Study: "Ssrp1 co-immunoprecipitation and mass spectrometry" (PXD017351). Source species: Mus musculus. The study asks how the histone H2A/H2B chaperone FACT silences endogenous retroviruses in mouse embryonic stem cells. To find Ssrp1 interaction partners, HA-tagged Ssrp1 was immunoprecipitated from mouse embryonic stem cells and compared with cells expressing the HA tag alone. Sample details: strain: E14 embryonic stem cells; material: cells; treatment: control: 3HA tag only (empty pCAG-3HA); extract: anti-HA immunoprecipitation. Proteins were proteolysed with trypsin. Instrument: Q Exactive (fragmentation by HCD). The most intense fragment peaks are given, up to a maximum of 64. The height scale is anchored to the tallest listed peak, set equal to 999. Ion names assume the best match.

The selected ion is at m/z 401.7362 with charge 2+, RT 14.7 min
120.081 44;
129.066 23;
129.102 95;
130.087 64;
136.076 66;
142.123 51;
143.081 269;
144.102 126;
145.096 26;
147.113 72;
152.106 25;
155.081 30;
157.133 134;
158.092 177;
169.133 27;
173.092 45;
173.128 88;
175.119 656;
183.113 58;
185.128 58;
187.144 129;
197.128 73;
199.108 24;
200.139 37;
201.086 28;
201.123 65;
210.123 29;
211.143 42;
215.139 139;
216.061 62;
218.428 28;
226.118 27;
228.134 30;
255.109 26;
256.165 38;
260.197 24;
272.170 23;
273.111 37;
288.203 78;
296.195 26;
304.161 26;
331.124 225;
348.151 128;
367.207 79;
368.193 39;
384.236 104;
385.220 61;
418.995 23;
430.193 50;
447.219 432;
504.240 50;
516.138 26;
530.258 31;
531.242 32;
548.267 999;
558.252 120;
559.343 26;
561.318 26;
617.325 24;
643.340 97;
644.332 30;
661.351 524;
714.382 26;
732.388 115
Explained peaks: 175.119 is y1, 200.139 is b2, 385.220 is b4, 158.092 is y1-NH3, 183.113 is b2-NH3, 367.207 is b4-H2O, 368.193 is b4-NH3
Best match: KAGQSRR, unlikely or ATAAEVLK, unlikely or KAGQELR picked at isotope +1, unlikely
More than one peptide fits the precursor and some of the fragments.